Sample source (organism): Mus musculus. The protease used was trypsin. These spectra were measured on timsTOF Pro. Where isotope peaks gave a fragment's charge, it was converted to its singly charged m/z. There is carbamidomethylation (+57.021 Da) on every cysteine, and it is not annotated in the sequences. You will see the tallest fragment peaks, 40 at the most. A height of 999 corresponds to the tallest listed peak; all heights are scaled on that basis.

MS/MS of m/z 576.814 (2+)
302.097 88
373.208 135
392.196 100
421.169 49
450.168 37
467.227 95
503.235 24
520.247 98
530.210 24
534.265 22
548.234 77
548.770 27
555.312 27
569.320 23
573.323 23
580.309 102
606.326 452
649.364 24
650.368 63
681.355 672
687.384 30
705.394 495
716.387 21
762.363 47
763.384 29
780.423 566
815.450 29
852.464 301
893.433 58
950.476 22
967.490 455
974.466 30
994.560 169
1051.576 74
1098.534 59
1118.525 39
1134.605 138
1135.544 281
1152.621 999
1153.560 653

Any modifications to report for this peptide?
Yes. To report: hydroxyisobutyrylation on K3.

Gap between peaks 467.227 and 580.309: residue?
With a residue mass of 113.084, leucine or isoleucine (L/I) matches the gap of 113.082.

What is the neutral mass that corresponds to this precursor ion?
Result 1151.613 Da; calc: (m/z − 1.00728) × 2.

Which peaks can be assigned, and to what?
y3 +EYR 467.227 | y4 +L 580.309 | y5 +T 681.355 | y6 +V 780.423 | y7 +K[+86.0368] 994.560 | y8 +G 1051.576 | b3 +TGK[+86.0368] 373.208 | b5 +VT 573.323 | b7 +LE 815.450 | b5-H2O 555.312 | parent 1152.621

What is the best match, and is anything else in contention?
TGK[+86.0368]VTLEYR (90%)

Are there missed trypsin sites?
There are none.

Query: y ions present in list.
y3, y4, y5, y6, y7 and y8.

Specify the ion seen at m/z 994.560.
Assignment for m/z 994.560: y7, i.e. the last 7 residues (KVTLEYR), charge 1+.

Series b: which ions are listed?
b3, b5 and b7.